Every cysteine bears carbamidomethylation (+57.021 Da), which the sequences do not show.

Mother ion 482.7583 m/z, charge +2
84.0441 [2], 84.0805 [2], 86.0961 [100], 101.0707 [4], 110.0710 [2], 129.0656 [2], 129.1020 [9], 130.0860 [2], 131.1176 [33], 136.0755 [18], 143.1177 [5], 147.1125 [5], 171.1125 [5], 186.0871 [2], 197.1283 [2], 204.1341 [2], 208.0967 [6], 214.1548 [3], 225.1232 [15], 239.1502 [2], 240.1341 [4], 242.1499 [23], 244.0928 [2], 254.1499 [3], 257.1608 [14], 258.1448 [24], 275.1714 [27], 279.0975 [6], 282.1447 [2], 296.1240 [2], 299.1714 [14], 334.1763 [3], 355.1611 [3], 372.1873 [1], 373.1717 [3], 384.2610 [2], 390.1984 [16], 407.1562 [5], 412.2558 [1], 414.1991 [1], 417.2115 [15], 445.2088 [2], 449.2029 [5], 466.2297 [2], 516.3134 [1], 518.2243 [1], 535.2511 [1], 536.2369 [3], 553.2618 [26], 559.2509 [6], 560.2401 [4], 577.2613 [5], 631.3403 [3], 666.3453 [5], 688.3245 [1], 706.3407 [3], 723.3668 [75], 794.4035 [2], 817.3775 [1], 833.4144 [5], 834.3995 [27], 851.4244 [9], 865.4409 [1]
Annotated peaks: 147.11 y1 +K; 275.17 y2 +Q; 390.20 y3 +D; 553.26 y4 +Y; 666.35 y5 +I; 723.37 y6 +G; 851.42 y7 +Q; 242.15 b2 +IQ; 299.17 b3 +G; 412.26 b4 +I; 129.10 y1-H2O; 130.09 y1-NH3; 257.16 y2-H2O; 258.14 y2-NH3; 372.19 y3-H2O; 373.17 y3-NH3; 535.25 y4-H2O; 536.24 y4-NH3; 706.34 y6-NH3; 833.41 y7-H2O; 834.40 y7-NH3; 417.21 y7-H2O^2; 225.12 b2-NH3; 282.14 b3-NH3; 214.15 a2; 384.26 a4; 143.12 internal GI-CO; 171.11 internal GI; 186.09 internal QG; 244.09 internal DQ; 279.10 internal YD; 334.18 internal GIY; 407.16 internal YDQ; 449.20 internal GIYD; 84.04 imm(Q-NH3); 84.08 imm(K-NH3); 86.10 imm(L/I); 101.07 imm(Q); 136.08 imm(Y)
Proposed sequence: IQGIYDQK
How sure: 0.99
Elemental formula: C43H69N11O14 | Calculated mass: 963.5025 Da | Precursor error: -0.5 ppm | Order taken from the database: none

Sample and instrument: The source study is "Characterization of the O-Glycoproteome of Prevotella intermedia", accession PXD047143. The biological material was derived from Prevotella intermedia ATCC 25611 = DSM 20706. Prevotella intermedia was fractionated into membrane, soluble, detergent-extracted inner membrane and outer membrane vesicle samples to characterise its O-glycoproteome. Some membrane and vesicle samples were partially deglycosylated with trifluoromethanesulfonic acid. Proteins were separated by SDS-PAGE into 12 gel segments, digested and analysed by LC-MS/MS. The sample: strain: ATCC 25611. Enzyme used for proteolysis: trypsin. MS used: Orbitrap Fusion Lumos.